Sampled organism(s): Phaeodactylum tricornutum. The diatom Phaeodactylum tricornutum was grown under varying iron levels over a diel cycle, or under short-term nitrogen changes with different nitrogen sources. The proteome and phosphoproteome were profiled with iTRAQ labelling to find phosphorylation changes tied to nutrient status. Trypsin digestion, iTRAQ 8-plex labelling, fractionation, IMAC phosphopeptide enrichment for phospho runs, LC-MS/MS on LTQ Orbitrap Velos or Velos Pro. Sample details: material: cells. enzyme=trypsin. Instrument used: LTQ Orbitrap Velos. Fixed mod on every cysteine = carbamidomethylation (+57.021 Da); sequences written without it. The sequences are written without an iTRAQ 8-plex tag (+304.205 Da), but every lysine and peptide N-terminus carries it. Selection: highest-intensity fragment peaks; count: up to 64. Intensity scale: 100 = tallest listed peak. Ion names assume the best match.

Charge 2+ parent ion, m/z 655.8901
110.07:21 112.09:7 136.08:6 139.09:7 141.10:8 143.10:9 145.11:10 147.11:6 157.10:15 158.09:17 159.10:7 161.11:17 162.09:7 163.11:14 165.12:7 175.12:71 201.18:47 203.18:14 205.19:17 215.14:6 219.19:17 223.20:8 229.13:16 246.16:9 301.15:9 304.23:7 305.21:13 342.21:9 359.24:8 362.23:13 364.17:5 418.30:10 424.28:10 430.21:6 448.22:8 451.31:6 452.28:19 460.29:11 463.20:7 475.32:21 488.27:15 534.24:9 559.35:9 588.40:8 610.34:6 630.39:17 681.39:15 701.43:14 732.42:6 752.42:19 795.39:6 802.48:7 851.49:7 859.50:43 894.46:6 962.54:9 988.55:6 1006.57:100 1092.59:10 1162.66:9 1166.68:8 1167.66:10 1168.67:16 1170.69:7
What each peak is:
| m/z | ion |
|---|---|
| 175.12 | y1+ +R |
| 246.16 | y2+ +A |
| 359.24 | y3+ +L |
| 460.29 | y4+ +T |
| 559.35 | y5+ +V |
| 630.39 | y6+ +A |
| 701.43 | y7+ +A |
| 802.48 | y8+ +T |
| 859.50 | y9+ +G |
| 452.28 | b1+ +F |
| 610.34 | b3+ +GT |
| 681.39 | b4+ +A |
| 752.42 | b5+ +A |
| 851.49 | b6+ +V |
| 158.09 | y1-NH3+ |
| 229.13 | y2-NH3+ |
| 342.21 | y3-NH3+ |
| 424.28 | a1+ |
| 301.15 | int GTAA |
| 112.09 | imm. R-NH3 |
| 305.21 | tag ion |
Peptide call: FGTAAVTLAR (prob. 99%)
PTMs: only the fixed ones
Calculated monoisotopic mass: 1309.7661 Da
Mass error: -0.3 ppm
Bonds covered: 9 of 9
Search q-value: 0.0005
Species: Phaeodactylum tricornutum
Precursor neutral mass: 1309.766 Da